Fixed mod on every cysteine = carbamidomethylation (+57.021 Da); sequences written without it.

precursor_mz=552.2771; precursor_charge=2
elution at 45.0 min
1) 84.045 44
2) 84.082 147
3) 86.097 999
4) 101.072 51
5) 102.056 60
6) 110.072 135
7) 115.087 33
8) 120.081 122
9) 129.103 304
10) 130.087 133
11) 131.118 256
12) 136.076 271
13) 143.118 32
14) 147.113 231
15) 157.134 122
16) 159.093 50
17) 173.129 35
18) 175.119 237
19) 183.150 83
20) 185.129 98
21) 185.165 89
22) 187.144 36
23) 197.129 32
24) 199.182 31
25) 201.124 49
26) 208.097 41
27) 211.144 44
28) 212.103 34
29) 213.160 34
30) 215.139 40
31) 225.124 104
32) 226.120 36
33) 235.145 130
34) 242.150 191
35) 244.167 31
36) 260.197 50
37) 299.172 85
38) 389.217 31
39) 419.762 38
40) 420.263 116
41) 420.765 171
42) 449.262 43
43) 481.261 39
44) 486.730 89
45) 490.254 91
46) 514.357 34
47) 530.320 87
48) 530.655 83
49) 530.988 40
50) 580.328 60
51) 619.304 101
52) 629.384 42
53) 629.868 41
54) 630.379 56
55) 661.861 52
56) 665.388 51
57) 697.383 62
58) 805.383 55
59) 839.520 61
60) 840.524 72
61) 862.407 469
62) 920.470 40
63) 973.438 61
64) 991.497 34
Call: LQGWETVDR, 0.99
Modifications: none
Chemical formula: C48H74N14O16
Error: -1.0 ppm
Matched intensity: 40%
Bond coverage: 5 of 8
Source protein: CCCH-type Zn finger-containing protein (Esi_0053_0034, D8LPP9)
Species: Ectocarpus siliculosus
Measured neutral mass: 1102.540 Da
Ion assignments:
m/z 84.045: E-H2O immonium
m/z 86.097: L/I immonium
m/z 101.072: Q immonium
m/z 102.056: E immonium
m/z 159.093: W immonium
m/z 175.119: y1
m/z 225.124: b2-NH3
m/z 242.150: b2
m/z 299.172: b3
m/z 389.217: y3
m/z 486.730: y8-H2O++
m/z 619.304: y5
m/z 805.383: y6
m/z 862.407: y7
m/z 973.438: y8-NH3

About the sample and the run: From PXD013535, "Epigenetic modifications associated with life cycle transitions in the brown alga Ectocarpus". Sample source (organism): Ectocarpus siliculosus. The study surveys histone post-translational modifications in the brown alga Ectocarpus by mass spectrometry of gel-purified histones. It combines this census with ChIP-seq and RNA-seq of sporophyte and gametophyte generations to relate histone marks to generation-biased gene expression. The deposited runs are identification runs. Sample conditions: strain: Ec32; material: histones from isolated nuclei; extract: acid-extracted histones, SDS-PAGE gel band, protease digest. Protein cleavage by trypsin. The measurements used Q Exactive HF-X as the mass spectrometer and HCD for fragmentation.